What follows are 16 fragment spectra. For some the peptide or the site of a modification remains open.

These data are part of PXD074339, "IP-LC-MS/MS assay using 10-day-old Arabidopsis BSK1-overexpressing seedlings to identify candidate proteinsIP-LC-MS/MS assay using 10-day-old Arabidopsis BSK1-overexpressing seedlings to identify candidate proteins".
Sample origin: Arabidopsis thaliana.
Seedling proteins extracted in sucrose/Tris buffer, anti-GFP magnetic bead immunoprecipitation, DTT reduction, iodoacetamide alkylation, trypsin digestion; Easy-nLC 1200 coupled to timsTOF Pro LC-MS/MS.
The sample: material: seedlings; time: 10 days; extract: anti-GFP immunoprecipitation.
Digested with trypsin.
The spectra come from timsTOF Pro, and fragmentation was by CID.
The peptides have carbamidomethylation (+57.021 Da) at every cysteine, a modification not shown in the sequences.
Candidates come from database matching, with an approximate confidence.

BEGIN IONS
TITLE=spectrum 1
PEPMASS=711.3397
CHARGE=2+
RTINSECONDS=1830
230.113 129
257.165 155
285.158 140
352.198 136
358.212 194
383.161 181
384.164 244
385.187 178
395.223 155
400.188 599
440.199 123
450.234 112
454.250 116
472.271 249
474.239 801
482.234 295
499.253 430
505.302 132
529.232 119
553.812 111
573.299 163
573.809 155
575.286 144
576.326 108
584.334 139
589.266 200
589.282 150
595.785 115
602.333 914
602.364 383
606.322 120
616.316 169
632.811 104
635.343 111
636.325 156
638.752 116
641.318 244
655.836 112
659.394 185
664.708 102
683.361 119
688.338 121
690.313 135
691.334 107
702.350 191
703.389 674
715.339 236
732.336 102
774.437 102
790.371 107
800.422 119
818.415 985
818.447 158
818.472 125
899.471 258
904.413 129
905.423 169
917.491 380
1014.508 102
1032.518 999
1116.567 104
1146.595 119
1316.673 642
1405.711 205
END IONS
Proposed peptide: no peptide assigned

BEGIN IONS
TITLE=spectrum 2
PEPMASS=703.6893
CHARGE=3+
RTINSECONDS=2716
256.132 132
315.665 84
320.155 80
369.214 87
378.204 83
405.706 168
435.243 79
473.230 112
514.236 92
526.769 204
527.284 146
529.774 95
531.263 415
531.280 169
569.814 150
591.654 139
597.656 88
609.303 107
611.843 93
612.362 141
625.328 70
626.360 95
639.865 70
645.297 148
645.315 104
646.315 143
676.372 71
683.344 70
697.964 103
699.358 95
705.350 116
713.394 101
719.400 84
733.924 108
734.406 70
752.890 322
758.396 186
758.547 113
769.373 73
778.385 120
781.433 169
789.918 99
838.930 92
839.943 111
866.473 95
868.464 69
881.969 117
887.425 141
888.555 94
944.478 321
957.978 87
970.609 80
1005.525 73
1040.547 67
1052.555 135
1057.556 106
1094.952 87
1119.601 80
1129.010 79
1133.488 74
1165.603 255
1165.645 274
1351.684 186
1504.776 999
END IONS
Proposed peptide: VGYLTAPPVGNSLAPHSDWK 0.65
Assigned peaks:
| m/z | ion |
|---|---|
| 378.204 | int. YLT |
| 752.890 | y14++ |
| 769.373 | y6+ |
| 781.433 | b8-H2O+ |
| 838.930 | y16++ |
| 1005.525 | y19++ |
| 1040.547 | y9+ |
| 1052.555 | b11-NH3+ |
| 1504.776 | y14+ |

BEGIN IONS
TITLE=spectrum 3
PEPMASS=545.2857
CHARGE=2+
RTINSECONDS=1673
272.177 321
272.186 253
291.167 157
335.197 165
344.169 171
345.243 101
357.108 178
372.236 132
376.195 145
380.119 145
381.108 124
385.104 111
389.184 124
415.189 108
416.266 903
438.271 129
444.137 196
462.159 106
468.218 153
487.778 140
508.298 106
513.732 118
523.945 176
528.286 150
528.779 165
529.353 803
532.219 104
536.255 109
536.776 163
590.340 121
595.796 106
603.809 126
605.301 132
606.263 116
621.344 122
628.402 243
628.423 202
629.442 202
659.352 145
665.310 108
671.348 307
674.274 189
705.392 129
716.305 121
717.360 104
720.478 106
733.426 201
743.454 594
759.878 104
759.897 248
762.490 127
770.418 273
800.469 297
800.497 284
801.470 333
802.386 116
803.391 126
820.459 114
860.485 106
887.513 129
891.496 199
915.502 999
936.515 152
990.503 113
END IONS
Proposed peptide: SSDGDVIQLR 0.90
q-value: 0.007
Assigned peaks:
| m/z | ion |
|---|---|
| 416.266 | y3+ |
| 444.137 | b5-H2O+ |
| 462.159 | b5+ |
| 529.353 | y4+ |
| 536.776 | prec-NH3++ |
| 628.423 | y5+ |
| 743.454 | y6+ |
| 800.469 | y7+ |
| 915.502 | y8+ |

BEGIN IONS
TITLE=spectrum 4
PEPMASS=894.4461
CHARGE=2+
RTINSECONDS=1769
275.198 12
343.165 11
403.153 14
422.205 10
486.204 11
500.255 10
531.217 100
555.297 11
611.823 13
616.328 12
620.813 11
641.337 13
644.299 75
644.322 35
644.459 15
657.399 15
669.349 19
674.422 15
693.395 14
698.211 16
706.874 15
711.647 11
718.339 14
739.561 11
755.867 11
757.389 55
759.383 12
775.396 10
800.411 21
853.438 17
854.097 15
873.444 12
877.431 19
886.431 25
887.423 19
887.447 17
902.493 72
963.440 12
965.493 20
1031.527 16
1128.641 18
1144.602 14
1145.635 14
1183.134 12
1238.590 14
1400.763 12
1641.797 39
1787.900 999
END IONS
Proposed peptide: CQIELRDIQDEQLK 0.40
Assigned peaks:
| m/z | ion |
|---|---|
| 531.217 | b4+ |
| 644.299 | b5+ |
| 800.411 | b6+ |
| 1144.602 | y9+ |
| 1641.797 | b13+ |
| 1787.900 | prec+ |

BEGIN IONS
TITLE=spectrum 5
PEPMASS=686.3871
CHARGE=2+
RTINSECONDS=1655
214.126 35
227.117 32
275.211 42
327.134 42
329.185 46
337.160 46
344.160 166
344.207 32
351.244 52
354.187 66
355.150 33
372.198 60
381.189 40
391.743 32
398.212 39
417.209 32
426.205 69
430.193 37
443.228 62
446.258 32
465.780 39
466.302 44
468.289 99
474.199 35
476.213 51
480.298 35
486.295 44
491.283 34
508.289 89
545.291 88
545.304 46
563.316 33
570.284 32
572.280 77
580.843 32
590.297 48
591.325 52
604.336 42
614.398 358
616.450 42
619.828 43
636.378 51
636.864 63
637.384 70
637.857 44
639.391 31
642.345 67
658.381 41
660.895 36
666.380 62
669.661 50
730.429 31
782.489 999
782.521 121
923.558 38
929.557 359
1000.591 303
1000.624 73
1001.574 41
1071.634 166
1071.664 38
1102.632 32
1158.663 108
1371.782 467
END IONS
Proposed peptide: unassigned

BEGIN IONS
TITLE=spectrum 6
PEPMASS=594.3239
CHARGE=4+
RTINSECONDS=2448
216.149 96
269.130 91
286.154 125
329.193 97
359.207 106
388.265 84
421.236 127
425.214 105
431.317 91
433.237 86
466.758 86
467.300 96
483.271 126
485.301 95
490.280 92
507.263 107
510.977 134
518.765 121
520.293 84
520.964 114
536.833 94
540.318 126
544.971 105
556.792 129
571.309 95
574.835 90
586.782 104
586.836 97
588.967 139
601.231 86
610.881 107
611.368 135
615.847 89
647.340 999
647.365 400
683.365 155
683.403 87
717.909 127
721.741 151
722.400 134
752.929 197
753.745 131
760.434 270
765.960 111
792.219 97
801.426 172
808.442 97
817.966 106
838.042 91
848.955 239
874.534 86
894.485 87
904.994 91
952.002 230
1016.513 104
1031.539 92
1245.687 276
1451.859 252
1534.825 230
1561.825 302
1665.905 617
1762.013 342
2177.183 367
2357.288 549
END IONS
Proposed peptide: unidentified

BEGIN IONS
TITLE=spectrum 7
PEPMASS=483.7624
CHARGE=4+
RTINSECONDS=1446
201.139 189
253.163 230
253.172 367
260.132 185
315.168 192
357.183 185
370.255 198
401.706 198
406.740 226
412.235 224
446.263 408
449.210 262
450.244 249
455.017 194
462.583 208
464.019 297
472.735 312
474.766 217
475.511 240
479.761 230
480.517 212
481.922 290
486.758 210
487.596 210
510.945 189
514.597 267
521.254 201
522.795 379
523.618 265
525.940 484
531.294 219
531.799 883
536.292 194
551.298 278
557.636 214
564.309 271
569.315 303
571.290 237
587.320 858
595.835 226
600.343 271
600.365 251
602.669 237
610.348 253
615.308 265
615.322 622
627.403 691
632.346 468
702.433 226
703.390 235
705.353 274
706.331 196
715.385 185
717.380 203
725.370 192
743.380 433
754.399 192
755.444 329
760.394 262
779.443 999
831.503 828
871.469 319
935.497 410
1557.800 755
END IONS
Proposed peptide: no reliable match

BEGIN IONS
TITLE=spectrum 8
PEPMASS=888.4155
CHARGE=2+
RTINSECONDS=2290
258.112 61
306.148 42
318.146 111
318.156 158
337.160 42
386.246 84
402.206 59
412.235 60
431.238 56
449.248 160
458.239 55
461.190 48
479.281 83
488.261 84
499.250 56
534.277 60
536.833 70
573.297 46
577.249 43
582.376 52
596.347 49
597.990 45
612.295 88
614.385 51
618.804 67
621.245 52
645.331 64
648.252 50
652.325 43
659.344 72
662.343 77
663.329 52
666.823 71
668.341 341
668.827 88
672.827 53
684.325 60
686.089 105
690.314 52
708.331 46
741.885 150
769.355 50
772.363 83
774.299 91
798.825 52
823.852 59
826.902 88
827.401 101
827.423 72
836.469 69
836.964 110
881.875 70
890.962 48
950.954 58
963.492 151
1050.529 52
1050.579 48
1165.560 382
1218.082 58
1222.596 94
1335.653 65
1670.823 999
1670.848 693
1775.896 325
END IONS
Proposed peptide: not identified

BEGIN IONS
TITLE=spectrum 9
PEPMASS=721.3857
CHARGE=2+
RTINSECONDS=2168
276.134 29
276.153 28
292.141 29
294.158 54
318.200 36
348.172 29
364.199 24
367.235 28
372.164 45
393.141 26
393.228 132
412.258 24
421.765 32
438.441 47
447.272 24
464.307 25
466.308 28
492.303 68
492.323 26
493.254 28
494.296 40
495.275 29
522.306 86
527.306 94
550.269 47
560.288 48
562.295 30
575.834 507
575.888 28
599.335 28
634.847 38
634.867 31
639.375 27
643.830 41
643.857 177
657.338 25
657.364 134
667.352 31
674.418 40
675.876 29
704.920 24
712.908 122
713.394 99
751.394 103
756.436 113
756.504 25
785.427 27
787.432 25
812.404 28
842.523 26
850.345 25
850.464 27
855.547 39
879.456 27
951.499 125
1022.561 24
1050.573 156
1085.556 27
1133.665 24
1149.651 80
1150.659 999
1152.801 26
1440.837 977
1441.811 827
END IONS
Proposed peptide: unassigned

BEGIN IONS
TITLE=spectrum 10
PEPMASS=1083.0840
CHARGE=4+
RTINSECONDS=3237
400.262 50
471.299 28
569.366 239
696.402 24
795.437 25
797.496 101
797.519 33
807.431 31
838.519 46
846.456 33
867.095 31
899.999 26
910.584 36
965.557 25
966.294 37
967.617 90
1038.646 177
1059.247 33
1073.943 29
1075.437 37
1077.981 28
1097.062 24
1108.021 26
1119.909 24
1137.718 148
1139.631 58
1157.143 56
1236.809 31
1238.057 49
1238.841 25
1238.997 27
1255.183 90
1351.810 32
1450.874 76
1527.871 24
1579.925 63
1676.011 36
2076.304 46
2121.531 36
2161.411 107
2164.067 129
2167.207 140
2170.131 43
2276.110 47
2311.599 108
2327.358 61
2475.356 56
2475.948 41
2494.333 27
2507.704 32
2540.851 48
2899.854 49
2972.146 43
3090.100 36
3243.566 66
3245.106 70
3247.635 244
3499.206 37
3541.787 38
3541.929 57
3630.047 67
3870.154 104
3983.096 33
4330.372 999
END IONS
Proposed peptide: unidentified

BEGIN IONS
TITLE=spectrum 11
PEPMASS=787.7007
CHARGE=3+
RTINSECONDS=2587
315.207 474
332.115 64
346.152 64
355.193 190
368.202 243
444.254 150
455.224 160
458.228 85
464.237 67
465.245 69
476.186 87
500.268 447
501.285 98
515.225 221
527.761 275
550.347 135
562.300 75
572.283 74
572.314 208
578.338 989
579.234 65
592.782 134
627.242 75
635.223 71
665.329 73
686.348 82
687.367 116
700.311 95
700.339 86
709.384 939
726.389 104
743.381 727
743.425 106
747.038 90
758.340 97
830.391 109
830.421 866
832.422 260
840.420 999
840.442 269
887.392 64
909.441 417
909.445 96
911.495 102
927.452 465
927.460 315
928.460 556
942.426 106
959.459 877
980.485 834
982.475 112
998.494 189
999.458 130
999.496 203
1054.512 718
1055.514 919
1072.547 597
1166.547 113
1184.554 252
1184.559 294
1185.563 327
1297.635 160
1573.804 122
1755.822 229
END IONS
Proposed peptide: no reliable match

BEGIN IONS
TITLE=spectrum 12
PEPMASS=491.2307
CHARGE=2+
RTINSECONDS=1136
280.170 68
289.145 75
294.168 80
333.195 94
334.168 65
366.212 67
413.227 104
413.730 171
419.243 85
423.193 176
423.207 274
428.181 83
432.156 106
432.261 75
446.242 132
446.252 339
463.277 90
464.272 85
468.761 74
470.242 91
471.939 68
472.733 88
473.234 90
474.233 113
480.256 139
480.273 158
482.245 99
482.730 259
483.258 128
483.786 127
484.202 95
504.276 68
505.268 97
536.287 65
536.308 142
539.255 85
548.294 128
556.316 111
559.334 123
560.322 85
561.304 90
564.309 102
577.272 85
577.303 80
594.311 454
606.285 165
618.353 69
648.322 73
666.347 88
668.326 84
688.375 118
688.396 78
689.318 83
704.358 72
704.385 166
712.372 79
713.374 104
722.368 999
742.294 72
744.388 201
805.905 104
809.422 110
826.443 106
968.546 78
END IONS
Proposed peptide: QMGANFTGR 0.60
Assigned peaks:
| m/z | ion |
|---|---|
| 289.145 | y5-NH3++ |
| 480.256 | y4+ |
| 484.202 | b5-H2O+ |
| 577.272 | y5-NH3+ |
| 594.311 | y5+ |
| 648.322 | y6-NH3+ |
| 704.358 | y7-H2O+ |
| 722.368 | y7+ |

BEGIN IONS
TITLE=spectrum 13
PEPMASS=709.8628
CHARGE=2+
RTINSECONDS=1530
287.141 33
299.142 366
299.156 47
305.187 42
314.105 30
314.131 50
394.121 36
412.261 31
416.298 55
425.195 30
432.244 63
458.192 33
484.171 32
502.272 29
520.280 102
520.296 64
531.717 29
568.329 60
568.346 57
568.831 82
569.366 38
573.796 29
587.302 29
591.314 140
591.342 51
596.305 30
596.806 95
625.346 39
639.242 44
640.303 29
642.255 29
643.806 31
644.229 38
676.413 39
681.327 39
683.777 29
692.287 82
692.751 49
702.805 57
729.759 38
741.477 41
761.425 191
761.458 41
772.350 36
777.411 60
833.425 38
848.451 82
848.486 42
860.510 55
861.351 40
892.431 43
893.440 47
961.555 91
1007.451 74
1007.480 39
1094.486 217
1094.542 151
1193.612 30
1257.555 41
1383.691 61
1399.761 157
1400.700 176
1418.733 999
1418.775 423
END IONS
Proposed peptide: NLDDTVTDEKLR 0.30
Assigned peaks:
| m/z | ion |
|---|---|
| 416.298 | y3+ |
| 458.192 | b4+ |
| 587.302 | y10-H2O++ |
| 596.305 | y10++ |
| 640.303 | b6-H2O+ |
| 761.425 | y6+ |

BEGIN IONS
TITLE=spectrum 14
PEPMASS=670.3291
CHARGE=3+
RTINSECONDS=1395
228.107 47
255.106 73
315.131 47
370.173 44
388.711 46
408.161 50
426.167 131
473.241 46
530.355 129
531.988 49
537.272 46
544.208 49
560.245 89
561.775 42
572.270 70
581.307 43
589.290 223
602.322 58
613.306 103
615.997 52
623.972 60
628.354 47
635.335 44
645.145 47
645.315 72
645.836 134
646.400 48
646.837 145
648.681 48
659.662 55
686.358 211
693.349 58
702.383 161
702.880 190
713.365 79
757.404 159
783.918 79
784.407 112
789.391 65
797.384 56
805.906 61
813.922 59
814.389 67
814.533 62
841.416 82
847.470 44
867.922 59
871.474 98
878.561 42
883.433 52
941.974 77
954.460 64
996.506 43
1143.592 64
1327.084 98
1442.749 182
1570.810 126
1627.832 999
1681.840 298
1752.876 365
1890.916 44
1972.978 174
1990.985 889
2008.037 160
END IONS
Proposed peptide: QQADYIISQADSDKDRR 0.90
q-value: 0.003
Assigned peaks:
| m/z | ion |
|---|---|
| 388.711 | y6++ |
| 426.167 | b4-NH3+ |
| 589.290 | y10++ |
| 645.836 | y11++ |
| 702.383 | y12++ |
| 702.880 | y12++ iso1 |
| 783.918 | y13++ |
| 841.416 | y14++ |
| 1681.840 | y14+ |
| 1752.876 | y15+ |

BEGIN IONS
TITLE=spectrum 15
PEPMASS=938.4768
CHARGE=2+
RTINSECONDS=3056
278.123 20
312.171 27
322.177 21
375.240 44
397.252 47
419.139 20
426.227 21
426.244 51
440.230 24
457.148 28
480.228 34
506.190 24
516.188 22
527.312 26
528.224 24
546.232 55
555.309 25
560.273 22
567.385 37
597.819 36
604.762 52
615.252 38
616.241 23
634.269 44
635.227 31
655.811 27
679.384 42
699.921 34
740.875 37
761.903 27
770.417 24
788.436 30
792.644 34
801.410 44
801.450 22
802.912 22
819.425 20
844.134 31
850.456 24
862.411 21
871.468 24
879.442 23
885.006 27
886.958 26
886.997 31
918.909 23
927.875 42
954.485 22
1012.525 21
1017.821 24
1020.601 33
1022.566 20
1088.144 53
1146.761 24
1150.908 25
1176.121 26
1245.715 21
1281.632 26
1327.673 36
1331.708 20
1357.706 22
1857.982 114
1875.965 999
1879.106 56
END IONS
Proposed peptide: [+42.0106]-MEDKSPTLLISEDLSR 0.40
Assigned peaks:
| m/z | ion |
|---|---|
| 375.240 | y3+ |
| 546.232 | b4+ |
| 615.252 | b5-H2O+ |
| 801.410 | y7-H2O+ |
| 819.425 | y7+ |

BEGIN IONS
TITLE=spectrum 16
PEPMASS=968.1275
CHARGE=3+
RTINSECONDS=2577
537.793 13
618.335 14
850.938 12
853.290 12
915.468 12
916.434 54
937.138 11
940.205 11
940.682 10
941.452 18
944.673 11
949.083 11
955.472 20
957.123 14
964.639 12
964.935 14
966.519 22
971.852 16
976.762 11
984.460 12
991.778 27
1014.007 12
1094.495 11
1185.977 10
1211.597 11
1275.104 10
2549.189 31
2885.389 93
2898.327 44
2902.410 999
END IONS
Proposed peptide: unknown